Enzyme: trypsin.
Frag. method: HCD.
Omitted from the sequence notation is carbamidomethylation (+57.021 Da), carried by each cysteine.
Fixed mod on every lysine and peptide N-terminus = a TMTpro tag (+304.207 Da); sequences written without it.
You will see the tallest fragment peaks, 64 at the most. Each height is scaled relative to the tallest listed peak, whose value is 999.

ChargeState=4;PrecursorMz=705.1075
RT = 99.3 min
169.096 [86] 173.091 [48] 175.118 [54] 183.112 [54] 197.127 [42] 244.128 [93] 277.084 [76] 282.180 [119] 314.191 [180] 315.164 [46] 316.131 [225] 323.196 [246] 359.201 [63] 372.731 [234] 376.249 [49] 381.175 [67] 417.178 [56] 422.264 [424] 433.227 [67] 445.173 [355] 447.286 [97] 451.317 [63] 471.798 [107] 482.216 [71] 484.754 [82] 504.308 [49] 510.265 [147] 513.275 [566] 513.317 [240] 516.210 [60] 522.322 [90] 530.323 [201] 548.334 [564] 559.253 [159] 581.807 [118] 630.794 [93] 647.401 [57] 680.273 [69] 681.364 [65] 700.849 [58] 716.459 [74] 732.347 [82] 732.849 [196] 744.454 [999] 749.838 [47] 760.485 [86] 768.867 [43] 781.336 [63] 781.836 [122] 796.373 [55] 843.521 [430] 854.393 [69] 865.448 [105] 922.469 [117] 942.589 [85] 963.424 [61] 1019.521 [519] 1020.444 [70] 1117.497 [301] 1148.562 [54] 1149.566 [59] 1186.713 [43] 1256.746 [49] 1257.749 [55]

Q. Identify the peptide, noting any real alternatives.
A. AATPVVVTAAAPAM[Oxidation]EPGPSVS[Phospho]PGPSR
Confidence in the match: very high
Other contenders: nothing close

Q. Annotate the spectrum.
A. 169.10 internal AP, 173.09 internal AT, 175.12 y1, 197.13 internal PV, 244.13 internal TAA, 277.08 internal M[Oxidation]E, 315.16 internal TAAA, 316.13 internal PAM[Oxidation], 359.20 y3, 376.25 b1, 381.18 internal EPGP, 433.23 y9-H3PO4²⁺, 445.17 internal PAM[Oxidation]E, 447.29 b2, 482.22 y9²⁺, 510.27 y11-H3PO4²⁺, 513.28 y5, 530.32 b3-H2O, 548.33 b3, 559.25 y11²⁺, 680.27 y6, 681.36 y7-H3PO4, 700.85 p-NH3⁴⁺, 716.46 a5, 732.35 y15-H3PO4²⁺, 744.45 b5, 781.34 y15²⁺, 843.52 b6, 865.45 y9-H3PO4, 922.47 y10-H3PO4, 942.59 b7, 963.42 y9, 1019.52 y11-H3PO4, 1020.44 y10, 1117.50 y11, 1148.56 y12-H3PO4, 1149.57 y12-H3PO4+i, 1256.75 b11, 1257.75 b11+i

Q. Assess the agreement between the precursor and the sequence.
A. Theoretical m/z 705.1099; mass error -3.4 ppm.

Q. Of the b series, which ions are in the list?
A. b1, b2, b3, b5, b6, b7 and b11.

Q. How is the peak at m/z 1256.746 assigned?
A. m/z 1256.746 is b11: the first 11 residues (AATPVVVTAAA), charge 1+.